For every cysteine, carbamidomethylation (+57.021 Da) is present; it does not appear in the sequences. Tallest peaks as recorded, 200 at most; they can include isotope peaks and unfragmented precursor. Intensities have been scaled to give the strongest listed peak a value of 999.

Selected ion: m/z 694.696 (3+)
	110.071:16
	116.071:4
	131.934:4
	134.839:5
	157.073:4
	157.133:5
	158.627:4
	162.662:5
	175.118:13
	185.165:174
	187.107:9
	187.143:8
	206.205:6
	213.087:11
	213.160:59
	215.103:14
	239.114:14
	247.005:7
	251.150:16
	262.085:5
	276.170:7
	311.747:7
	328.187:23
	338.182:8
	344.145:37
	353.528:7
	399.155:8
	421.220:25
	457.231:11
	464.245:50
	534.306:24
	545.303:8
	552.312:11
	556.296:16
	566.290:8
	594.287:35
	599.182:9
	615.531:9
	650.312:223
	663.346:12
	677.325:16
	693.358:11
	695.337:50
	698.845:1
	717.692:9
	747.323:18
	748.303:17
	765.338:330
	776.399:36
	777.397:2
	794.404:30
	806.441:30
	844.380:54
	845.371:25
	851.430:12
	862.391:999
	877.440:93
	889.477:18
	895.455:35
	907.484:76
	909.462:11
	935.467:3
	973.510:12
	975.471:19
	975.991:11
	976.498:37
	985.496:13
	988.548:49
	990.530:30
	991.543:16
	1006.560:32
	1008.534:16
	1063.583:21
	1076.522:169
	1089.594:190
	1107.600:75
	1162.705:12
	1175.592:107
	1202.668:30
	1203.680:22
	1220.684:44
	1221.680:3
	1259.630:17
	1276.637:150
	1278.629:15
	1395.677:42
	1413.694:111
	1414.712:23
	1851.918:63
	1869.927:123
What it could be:
#1 IVDVEIHTVTLPN[+0.9840]GETSTR	very high, 98%
PTMs: deamidation on N13 | Elemental formula: C89H148N24O33 | Theoretical neutral mass: 2081.0641 Da | Share of listed intensity explained: 84% | Order taken from the database: I1-V2, V4-E5, G14-E15, T16-S17
Assigned peaks: 110.07 is imm H, 175.12 is y(1), 185.17 is a(2), 187.11 is internal VD-CO, 213.09 is internal PN[+0.9840], 213.16 is b(2), 215.10 is internal VD, 239.11 is internal HT, 251.15 is internal IH, 276.17 is y(2), 328.19 is b(3), 338.18 is internal HTV, 344.15 is internal DVE, 457.23 is internal DVEI, 464.25 is y(4), 545.30 is b(10)-H2O(2+), 556.30 is b(5), 650.31 is y(6), 698.85 is y(13)-NH3(2+), 747.32 is y(7)-H2O, 748.30 is y(7)-NH3, 765.34 is y(7), 806.44 is b(7), 844.38 is y(8)-H2O, 845.37 is y(8)-NH3, 851.43 is b(16)-H2O(2+), 862.39 is y(8), 889.48 is b(8)-H2O, 895.46 is b(17)-NH3(2+), 907.48 is b(8), 935.47 is y(17)(2+), 975.47 is y(9), 975.99 is y(18)-H2O(2+), 988.55 is b(9)-H2O, 1006.56 is b(9), 1076.52 is y(10), 1089.59 is b(10)-H2O, 1107.60 is b(10), 1175.59 is y(11), 1202.67 is b(11)-H2O, 1203.68 is b(11)-H2O isotope, 1220.68 is b(11), 1221.68 is b(11) isotope, 1276.64 is y(12), 1395.68 is y(13)-H2O, 1413.69 is y(13), 1851.92 is y(17)-H2O, 1869.93 is y(17)

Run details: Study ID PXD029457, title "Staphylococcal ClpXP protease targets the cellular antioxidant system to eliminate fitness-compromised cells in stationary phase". The analysed material came from Staphylococcus aureus. The peptides result from digestion with trypsin. Data acquired on Orbitrap Fusion Lumos.